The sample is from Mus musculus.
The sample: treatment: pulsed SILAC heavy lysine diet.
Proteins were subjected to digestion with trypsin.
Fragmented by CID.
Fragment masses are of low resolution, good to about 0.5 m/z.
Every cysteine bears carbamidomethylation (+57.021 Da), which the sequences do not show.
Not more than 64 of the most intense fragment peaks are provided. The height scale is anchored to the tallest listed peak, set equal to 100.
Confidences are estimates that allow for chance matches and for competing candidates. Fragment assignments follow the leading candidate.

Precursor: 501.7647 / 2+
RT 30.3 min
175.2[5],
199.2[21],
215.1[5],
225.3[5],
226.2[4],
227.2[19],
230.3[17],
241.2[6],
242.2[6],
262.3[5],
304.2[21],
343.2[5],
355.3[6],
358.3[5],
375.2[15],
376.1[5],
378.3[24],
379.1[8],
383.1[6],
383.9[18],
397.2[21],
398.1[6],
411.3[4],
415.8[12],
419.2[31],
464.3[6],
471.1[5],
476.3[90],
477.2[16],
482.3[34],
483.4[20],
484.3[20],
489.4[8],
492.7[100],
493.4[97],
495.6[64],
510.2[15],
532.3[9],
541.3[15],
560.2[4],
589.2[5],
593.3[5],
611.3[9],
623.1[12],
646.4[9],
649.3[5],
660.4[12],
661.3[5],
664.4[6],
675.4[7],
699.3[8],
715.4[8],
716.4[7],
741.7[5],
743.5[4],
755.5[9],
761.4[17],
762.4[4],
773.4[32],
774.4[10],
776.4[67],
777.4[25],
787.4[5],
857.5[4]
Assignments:
m/z 175.2: y1
m/z 304.2: y2
m/z 375.2: y3
m/z 476.3: y4
m/z 589.2: y5
m/z 646.4: y6
m/z 761.4: y7
m/z 242.2: b2
m/z 699.3: b7
m/z 743.5: y7-H2O
m/z 857.5: y8-NH3
m/z 225.3: b2-NH3
m/z 397.2: b4-NH3
m/z 510.2: b5-NH3
m/z 611.3: b6-NH3
m/z 492.7: precursor-H2O 2+
m/z 376.1: y3 isotope
m/z 398.1: b4-NH3 isotope
m/z 477.2: y4 isotope
m/z 762.4: y7 isotope
Proposed sequence: QLDGITAER
Estimated confidence: confident, 99%
Also possible: none found
Elemental formula: C41H71N13O16
Theoretical neutral mass: 1001.5142 Da
Share of listed intensity explained: 34%
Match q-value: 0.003
Neutral mass: 1001.515 Da